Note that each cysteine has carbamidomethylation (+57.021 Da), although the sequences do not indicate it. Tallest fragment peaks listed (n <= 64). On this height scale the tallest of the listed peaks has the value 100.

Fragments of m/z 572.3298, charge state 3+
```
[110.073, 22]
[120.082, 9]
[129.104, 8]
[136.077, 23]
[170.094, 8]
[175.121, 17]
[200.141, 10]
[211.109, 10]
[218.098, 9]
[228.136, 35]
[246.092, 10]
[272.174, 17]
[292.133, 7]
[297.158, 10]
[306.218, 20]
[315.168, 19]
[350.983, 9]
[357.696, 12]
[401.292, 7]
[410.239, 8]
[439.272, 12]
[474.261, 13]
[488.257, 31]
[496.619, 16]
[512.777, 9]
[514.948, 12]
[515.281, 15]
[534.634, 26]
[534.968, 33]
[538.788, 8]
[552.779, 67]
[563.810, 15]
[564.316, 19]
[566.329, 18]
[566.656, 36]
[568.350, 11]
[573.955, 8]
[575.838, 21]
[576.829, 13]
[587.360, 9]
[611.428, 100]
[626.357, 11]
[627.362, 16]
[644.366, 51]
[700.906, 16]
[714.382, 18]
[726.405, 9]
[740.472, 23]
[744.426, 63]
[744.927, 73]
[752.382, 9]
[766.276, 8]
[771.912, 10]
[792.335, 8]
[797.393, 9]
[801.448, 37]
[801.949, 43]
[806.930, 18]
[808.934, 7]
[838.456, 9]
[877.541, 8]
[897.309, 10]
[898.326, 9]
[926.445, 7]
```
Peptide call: INSIHSSVHEPLLIR (0.99)
PTMs: none; Calculated mass: 1713.9526 Da; Explained intensity: 67%; Protein's organism: Homo sapiens; Measured neutral mass: 1713.968 Da; Residues the ladder does not order: S6-V8, P11-L12
Identified fragments: 110.073 = H immonium | 175.121 = y1 | 200.141 = a2 | 211.109 = b2-NH3 | 228.136 = b2 | 297.158 = b3-H2O | 306.218 = y5^2 | 315.168 = b3 | 401.292 = y3 | 410.239 = b4-H2O | 439.272 = y7^2 | 488.257 = b9^2 | 496.619 = y13^3 | 534.634 = y14^3 | 534.968 = y14^3+i | 552.779 = b10^2 | 566.329 = prec-H2O^3 | 566.656 = prec-NH3^3 | 575.838 = y10^2 | 611.428 = y5 | 644.366 = y11^2 | 700.906 = y12^2 | 740.472 = y6 | 744.426 = y13^2 | 744.927 = y13^2+i | 801.448 = y14^2 | 801.949 = y14^2+i

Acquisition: In terms of species, the sample is from Homo sapiens. Precursors were fragmented using HCD.